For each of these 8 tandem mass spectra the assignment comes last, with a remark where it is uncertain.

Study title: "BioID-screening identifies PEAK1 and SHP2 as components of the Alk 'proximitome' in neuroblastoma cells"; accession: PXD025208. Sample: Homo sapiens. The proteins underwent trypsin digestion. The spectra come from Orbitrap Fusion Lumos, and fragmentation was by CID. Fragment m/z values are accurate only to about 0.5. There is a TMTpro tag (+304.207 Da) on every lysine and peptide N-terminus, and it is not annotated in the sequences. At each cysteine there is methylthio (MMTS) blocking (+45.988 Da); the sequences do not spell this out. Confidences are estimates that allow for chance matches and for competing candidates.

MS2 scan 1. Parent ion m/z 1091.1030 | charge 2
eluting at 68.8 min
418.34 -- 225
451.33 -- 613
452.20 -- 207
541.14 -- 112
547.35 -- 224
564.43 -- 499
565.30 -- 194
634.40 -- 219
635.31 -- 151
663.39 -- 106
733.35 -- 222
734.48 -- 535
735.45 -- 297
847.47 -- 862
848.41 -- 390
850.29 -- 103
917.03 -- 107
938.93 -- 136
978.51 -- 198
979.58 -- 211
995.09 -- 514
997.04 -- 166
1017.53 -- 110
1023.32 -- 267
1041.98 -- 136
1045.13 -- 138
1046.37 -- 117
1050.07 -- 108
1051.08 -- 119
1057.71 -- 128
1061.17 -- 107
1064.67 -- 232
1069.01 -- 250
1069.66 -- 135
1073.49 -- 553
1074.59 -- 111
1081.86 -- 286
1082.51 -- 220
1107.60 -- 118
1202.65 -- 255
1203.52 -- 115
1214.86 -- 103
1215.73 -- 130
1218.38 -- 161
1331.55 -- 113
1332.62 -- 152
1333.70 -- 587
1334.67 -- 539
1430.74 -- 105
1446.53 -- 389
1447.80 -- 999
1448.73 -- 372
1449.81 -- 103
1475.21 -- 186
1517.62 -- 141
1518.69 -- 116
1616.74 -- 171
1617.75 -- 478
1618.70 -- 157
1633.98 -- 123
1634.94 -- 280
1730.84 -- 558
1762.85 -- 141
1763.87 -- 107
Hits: {"LESVNPEEEDAVLK picked at isotope +1": 0.95}
Organism: Homo sapiens
Order not fixed by the main ion series: P6-E7
Assignments: 418.34 (b1+), 451.33 (y1+), 452.20 (y1+ isotope), 547.35 (b2+), 564.43 (y2+), 565.30 (y2+ isotope), 634.40 (b3+), 663.39 (y3+), 733.35 (b4+), 734.48 (y4+), 735.45 (y4+ isotope), 847.47 (b5+), 848.41 (b5+ isotope), 978.51 (y6+), 1073.49 (b7+), 1074.59 (b7+ isotope), 1081.86 (precursor-H2O++), 1107.60 (y7+), 1202.65 (b8+), 1203.52 (b8+ isotope), 1331.55 (b9+), 1333.70 (y9+), 1334.67 (y9+ isotope), 1430.74 (y10-NH3+), 1447.80 (y10+), 1448.73 (y10+ isotope), 1517.62 (b11+), 1518.69 (b11+ isotope), 1616.74 (b12+), 1633.98 (y12+), 1762.85 (y13+), 1763.87 (y13+ isotope)

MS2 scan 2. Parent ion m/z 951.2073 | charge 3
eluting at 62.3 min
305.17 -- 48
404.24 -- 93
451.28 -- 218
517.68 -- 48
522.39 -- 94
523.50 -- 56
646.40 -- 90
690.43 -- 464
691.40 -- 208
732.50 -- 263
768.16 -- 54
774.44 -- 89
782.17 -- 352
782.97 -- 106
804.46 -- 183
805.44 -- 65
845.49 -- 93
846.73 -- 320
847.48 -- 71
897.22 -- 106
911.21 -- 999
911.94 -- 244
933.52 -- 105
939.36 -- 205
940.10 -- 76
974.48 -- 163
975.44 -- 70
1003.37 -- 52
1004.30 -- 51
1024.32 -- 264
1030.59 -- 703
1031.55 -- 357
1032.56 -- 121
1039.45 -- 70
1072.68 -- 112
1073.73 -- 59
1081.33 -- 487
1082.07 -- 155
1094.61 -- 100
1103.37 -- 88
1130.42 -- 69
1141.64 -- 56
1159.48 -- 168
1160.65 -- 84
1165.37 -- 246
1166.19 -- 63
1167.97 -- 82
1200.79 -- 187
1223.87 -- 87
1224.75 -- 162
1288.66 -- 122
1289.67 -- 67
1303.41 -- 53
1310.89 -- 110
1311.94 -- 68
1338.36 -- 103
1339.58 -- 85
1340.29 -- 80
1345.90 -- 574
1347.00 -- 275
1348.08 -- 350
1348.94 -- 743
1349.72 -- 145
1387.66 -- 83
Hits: {"VLEQAEGKVEEPENPAAK picked at isotope +1": 0.99}
Organism: Homo sapiens
Order not fixed by the main ion series: G7-K8, P15-A16
Assignments: 404.24 (b1+), 451.28 (y1+), 522.39 (y2+), 646.40 (b3+), 690.43 (y4+), 691.40 (y4+ isotope), 732.50 (b8++), 774.44 (b4+), 782.17 (b9++), 804.46 (y5+), 805.44 (y5+ isotope), 845.49 (b5+), 846.73 (b10++), 911.21 (b11++), 933.52 (y6+), 939.36 (y12++), 974.48 (b6+), 975.44 (b6+ isotope), 1024.32 (b13++), 1030.59 (y7+), 1081.33 (b14++), 1103.37 (y15++), 1141.64 (y8-H2O+), 1159.48 (y8+), 1160.65 (y8+ isotope), 1165.37 (b16++), 1167.97 (y16++), 1200.79 (b17++), 1288.66 (y9+), 1289.67 (y9+ isotope), 1387.66 (y10+)

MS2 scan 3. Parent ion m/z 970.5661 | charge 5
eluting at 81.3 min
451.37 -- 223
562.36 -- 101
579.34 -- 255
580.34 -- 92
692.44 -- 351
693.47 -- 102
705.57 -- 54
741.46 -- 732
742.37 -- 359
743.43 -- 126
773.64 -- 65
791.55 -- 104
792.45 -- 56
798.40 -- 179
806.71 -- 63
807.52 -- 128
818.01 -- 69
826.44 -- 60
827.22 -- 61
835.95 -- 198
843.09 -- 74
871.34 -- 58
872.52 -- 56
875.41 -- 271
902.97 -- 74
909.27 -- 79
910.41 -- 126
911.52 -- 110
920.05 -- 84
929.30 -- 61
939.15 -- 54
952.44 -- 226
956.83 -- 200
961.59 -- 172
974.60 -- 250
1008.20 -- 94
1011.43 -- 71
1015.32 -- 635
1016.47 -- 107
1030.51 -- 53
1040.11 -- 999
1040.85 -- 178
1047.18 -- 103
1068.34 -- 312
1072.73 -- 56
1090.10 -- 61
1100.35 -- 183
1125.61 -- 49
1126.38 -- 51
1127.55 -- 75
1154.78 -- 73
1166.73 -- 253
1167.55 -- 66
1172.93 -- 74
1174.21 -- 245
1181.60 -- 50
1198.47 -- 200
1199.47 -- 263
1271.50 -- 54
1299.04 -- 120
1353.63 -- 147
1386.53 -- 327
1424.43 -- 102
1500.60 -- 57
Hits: {"DIKPQLELIEDEEKLKETEPVEAYVIQK picked at isotope +1": 0.98}
Organism: Homo sapiens
Order not fixed by the main ion series: D1-D11, E12-L15, E17-E19, P20-V21, E22-A23
Assignments: 451.37 (y1+), 562.36 (y2-NH3+), 579.34 (y2+), 580.34 (y2+ isotope), 692.44 (y3+), 693.47 (y3+ isotope), 791.55 (y4+), 792.45 (y4+ isotope), 952.44 (b11++), 1047.18 (b16+++), 1154.78 (y7+), 1166.73 (b19+++), 1299.04 (b23+++), 1353.63 (b15++), 1386.53 (b25+++)

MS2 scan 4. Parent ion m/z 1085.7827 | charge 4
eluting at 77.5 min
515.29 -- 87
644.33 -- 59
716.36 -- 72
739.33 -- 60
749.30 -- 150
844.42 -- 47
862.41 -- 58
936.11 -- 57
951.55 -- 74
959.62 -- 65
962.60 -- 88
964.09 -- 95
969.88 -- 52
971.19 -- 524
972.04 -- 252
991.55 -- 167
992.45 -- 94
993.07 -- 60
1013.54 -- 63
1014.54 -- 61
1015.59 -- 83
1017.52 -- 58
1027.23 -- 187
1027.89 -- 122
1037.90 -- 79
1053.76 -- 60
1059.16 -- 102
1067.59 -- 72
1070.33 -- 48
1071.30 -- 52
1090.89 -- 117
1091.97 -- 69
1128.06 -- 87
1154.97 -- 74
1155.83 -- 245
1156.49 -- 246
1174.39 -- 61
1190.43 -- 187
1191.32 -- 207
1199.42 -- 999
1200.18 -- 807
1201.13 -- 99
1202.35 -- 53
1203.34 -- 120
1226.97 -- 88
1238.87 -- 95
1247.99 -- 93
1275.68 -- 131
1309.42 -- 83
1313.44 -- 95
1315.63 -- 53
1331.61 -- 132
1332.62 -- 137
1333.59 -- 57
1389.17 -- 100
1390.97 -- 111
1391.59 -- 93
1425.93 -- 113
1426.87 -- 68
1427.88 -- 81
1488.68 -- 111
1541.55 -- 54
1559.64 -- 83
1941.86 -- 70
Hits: {"WEDTVEKDQELAQESPPGMAGVENEDEAELNLR picked at isotope +3": 0.55, "WEDTVEKDQELAQESPPGMAGVEN[+0.9840]EDEAELNLR picked at isotope +2": 0.45}
Organism: Homo sapiens
Assignments (first sequence): 515.29 (y4+), 644.33 (y5+), 749.30 (b7++), 844.42 (y7+), 959.62 (y8+), 971.19 (y18++), 991.55 (b11++), 1027.23 (b12++), 1155.83 (b14++), 1199.42 (b15++), 1238.87 (b16-H2O++), 1247.99 (b16++), 1315.63 (b18-H2O++), 1331.61 (y11+), 1332.62 (y11+ isotope), 1425.93 (b20++), 1559.64 (b23-H2O++ or b23-NH3++)

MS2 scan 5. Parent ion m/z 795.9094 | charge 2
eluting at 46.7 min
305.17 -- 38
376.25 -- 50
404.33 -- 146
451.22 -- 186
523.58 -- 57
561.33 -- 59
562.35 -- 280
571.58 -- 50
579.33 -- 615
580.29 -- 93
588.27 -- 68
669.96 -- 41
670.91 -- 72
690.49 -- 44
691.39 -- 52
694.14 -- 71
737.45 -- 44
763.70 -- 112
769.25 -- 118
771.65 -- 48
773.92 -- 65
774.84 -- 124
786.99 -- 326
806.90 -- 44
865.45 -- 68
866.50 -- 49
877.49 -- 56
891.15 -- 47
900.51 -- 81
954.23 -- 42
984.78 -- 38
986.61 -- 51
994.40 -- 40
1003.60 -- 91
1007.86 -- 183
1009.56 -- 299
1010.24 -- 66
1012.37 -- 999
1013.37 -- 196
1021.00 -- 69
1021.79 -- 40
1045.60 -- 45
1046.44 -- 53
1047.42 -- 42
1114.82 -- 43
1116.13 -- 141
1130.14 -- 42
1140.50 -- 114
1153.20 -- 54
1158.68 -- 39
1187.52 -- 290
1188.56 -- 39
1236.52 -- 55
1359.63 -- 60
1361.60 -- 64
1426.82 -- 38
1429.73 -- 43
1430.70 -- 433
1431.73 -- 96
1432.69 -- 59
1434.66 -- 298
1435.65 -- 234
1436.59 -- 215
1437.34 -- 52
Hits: {"VGTECGN[+0.9840]QK": 0.99}
Organism: Homo sapiens
Order not fixed by the main ion series: G2-T3, C5-N7
Assignments: 404.33 (b1+), 451.22 (y1+), 561.33 (y2-H2O+), 562.35 (b3+), 579.33 (y2+), 580.29 (y2+ isotope), 691.39 (b4+), 786.99 (precursor-H2O++), 900.51 (y5+), 994.40 (b7-H2O+), 1012.37 (b7+), 1013.37 (b7+ isotope), 1140.50 (b8+), 1187.52 (y8+), 1188.56 (y8+ isotope)

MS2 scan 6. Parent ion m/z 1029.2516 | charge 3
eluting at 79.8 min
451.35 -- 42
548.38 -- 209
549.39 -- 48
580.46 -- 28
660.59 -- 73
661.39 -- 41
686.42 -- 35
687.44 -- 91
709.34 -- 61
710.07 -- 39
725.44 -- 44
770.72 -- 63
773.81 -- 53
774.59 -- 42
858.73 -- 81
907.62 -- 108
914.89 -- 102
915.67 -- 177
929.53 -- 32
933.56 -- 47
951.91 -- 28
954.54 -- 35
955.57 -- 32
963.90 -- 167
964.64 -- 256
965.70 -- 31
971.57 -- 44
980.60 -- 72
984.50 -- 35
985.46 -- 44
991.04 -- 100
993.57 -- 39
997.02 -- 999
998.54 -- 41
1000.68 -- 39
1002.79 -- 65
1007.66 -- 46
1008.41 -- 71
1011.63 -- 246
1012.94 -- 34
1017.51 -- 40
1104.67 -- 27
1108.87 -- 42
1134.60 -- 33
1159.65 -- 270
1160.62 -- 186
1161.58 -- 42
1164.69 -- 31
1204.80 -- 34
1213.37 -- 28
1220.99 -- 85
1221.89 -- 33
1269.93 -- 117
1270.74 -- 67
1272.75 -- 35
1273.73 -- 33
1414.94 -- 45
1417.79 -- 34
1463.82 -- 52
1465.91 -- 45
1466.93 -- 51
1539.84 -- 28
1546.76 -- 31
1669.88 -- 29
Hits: {"S[+79.9663]VSLVKDEPGLLPEGGSALPK": 0.50, "SVS[+79.9663]LVKDEPGLLPEGGSALPK": 0.45}
Organism: Homo sapiens
Assignments (first sequence): 451.35 (y1+), 548.38 (y2+), 549.39 (y2+ isotope), 580.46 (y9++), 660.59 (b7-H3PO4++), 770.72 (y13++), 858.73 (b11-H3PO4++), 907.62 (b11++), 914.89 (b12-H3PO4++), 933.56 (y7+), 963.90 (b13-H3PO4++ or b12++), 997.02 (precursor-H3PO4+++), 1108.87 (y16++), 1159.65 (y9+), 1160.62 (y9+ isotope), 1204.80 (b6-H3PO4+), 1213.37 (b18++), 1220.99 (b19-H3PO4++), 1269.93 (b19++), 1272.75 (y10+), 1273.73 (y10+ isotope), 1417.79 (b7+), 1539.84 (y13+), 1546.76 (b8+)

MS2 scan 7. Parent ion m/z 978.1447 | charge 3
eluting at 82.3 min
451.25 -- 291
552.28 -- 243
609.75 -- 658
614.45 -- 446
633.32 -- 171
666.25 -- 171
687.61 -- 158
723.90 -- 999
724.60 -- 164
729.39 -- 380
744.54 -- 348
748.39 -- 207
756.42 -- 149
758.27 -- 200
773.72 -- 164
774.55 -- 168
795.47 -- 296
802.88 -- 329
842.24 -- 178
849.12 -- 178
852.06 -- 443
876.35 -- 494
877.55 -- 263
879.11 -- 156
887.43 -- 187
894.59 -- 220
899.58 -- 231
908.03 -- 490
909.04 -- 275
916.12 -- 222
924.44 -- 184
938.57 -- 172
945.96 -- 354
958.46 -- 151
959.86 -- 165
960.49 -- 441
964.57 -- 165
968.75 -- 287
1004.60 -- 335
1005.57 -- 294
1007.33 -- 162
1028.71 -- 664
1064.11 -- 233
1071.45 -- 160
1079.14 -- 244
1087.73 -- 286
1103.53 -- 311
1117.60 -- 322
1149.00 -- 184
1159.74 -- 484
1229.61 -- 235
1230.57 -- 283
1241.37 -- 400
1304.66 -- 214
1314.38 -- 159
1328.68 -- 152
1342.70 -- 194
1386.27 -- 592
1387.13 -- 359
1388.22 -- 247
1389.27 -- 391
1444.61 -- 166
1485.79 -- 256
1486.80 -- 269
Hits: {"GRDDCGTFEDTGPLLQFDYK picked at isotope +1": 0.99}
Organism: Homo sapiens
Order not fixed by the main ion series: G1-D3, C5-E9
Assignments: 451.25 (y1+), 614.45 (y2+), 633.32 (b3+), 666.25 (b9++), 723.90 (b10++), 729.39 (y3+), 748.39 (b4+), 774.55 (b11++), 802.88 (b12++), 876.35 (y4+), 877.55 (y4+ isotope), 908.03 (b14++), 964.57 (b15++), 1004.60 (y5+), 1028.71 (b16++), 1117.60 (y6+), 1159.74 (b18++), 1230.57 (y7+), 1241.37 (b19++), 1485.79 (y10+), 1486.80 (y10+ isotope)

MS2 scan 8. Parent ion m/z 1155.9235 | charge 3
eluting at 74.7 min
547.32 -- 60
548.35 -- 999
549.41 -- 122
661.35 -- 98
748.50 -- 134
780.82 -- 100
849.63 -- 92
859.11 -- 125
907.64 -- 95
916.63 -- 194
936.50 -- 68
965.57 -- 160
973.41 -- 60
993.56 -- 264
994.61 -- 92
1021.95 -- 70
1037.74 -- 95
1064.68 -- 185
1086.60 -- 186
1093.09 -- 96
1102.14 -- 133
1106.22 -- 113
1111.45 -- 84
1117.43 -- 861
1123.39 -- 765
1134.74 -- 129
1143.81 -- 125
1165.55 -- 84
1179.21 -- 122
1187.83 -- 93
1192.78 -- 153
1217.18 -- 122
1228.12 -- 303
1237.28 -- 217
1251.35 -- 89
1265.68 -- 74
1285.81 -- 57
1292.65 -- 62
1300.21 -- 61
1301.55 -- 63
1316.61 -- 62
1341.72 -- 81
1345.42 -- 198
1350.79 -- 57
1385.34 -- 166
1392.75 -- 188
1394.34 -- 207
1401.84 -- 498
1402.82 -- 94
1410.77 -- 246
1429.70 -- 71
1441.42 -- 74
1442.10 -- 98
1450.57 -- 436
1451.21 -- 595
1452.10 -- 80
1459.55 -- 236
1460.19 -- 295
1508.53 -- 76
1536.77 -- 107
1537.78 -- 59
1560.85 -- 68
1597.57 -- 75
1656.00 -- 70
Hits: {"SFSKEELMS[+79.9663]SDLEETAGSTSIPK": 0.50, "SFSKEELMSS[+79.9663]DLEETAGSTSIPK": 0.45}
Organism: Homo sapiens
Assignments (first sequence): 548.35 (y2+), 549.41 (y2+ isotope), 661.35 (y3+), 748.50 (y4+), 780.82 (b8++), 849.63 (y5+), 859.11 (b10-H3PO4++), 916.63 (b11-H3PO4++), 936.50 (y6+), 965.57 (b11++), 973.41 (b12-H3PO4++), 993.56 (y7+), 994.61 (y7+ isotope), 1021.95 (b12++), 1037.74 (b13-H3PO4++), 1064.68 (y8+), 1086.60 (b13++), 1102.14 (b14-H3PO4++), 1123.39 (precursor-H3PO4+++), 1165.55 (y9+), 1187.83 (b5+), 1192.78 (b15-H2O++), 1228.12 (b16-H2O++), 1237.28 (b16++), 1265.68 (b17++), 1300.21 (b18-H2O++), 1316.61 (b6+), 1350.79 (b19-H2O++), 1394.34 (b20-H2O++), 1401.84 (a7+), 1410.77 (b21-H3PO4++), 1429.70 (b7+), 1450.57 (b21-H2O++), 1460.19 (b21++), 1508.53 (b22++), 1536.77 (y12+), 1560.85 (b8+)